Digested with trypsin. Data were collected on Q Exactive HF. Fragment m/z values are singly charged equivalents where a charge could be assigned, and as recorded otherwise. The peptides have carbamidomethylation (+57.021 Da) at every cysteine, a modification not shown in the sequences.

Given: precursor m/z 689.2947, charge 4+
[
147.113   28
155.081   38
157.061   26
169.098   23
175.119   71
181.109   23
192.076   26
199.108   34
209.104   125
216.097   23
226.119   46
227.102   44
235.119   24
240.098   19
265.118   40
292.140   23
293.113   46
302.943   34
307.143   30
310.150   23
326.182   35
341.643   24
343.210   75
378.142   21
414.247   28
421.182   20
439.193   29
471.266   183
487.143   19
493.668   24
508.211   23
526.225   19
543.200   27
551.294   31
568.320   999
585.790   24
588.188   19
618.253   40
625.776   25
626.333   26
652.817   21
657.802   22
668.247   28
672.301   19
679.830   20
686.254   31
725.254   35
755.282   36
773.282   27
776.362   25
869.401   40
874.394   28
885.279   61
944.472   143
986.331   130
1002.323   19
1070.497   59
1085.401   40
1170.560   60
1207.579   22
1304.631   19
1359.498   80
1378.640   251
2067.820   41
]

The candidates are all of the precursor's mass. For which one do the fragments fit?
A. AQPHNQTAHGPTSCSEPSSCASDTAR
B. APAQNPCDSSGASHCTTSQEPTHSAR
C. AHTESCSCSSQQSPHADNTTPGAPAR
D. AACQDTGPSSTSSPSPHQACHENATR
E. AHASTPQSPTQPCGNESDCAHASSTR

Answer: C
Looking at matched b and y ions, we get 2 for A, 2 for B, 14 for C, 1 for D and 2 for E.

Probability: 99%
Fragment matches:
y6: 568.320
y5: 471.266
b2: 209.104
y3: 343.210
y1: 175.119
int(PGA): 226.119
b20-NH3++: 1085.401
int(PG): 155.081
b7-H2O: 755.282
y3-NH3: 326.182
int(TP): 199.108
y6-NH3: 551.294
b6: 686.254
b4: 439.193
b6-H2O: 668.247
y4: 414.247
b7: 773.282
int(PH): 235.119
b3: 310.150
b3-H2O: 292.140
a2: 181.109
int(AP): 169.098
b5-H2O: 508.211
int(SQ): 216.097
y12: 1207.579
y13++: 652.817
b7-H2O++: 378.142
b4-H2O: 421.182
b5: 526.225
y13: 1304.631